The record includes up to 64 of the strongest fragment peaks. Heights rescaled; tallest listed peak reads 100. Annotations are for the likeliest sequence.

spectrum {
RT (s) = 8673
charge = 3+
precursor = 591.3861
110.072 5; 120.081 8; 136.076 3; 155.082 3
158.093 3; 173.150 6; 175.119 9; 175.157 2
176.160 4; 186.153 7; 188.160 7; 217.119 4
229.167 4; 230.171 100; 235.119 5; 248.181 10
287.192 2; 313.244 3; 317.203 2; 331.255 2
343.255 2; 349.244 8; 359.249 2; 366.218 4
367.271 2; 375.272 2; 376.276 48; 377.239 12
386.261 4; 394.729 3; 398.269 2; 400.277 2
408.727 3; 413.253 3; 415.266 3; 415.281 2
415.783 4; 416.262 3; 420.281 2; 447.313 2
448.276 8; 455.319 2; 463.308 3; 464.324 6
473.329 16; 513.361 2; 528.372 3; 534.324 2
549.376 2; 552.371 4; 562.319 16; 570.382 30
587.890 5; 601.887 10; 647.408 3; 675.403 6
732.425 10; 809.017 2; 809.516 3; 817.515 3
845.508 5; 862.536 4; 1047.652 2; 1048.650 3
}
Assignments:
376.276  y1 +K(+229.16)
473.329  y2 +P
570.382  y3 +P
464.324  y4(2+) +K(+229.16)
549.376  y6(2+) +GI
377.239  b1 +(+229.16)-F
448.276  b2 +A
562.319  b3 +N
675.403  b4 +L
732.425  b5 +G
845.508  b6 +I
601.887  b7(2+) +K(+229.16)
359.249  y1-NH3
455.319  y2-H2O
552.371  y3-H2O
349.244  a1
420.281  a2
534.324  a3
647.408  a4
817.515  a6
528.372  internal GIK(+229.16)
120.081  imm F
230.171  intact tag
Possible identities:
1) (+229.16)-FANLGIK(+229.16)PPK(+229.16) - 99%
Mods: a TMT 6/10/11-plex tag on the N-terminus, a TMT 6/10/11-plex tag on K7 and a TMT 6/10/11-plex tag on K10
Elemental formula: C76[13C]12H145N16[15N]3O18
Precursor mass error: +2.0 ppm
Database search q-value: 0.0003
Measured neutral mass: 1771.136 Da

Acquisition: This sample is of Emiliania huxleyi origin. For digestion, trypsin was used. Mass spectrometer: Q Exactive HF. Fragmentation method: HCD.